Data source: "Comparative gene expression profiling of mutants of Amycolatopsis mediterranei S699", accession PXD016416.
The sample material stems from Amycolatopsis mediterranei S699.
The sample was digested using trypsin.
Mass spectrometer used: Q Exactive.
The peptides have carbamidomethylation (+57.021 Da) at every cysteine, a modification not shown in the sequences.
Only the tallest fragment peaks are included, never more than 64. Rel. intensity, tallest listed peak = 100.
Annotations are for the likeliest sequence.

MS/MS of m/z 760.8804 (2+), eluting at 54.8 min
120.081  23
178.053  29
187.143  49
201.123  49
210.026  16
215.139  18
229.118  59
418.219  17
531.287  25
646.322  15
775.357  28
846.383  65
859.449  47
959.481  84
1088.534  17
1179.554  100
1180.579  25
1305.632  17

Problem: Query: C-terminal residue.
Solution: R, arginine.

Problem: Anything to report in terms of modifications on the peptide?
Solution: No, none to report.

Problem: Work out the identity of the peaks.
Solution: y11 1179.554 | y9 959.481 | y8 846.383 | b2 229.118 | a2 201.123 | y7 775.357 | y5 531.287 | y6 646.322

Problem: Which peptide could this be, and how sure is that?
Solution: DLLGYLAEDVGEAR [near certain]

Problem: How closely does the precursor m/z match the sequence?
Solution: The error is -3.7 ppm relative to the theoretical m/z of 760.8832.

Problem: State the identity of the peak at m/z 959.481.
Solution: Identity of m/z 959.481: y9 - the last 9 residues (LAEDVGEAR), charge 1+.

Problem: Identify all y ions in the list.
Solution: y5, y6, y7, y8, y9 and y11.

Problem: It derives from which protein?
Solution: SARP family transcriptional regulator (RAM_00135, A0A9R0NQ20), residues 926 to 939.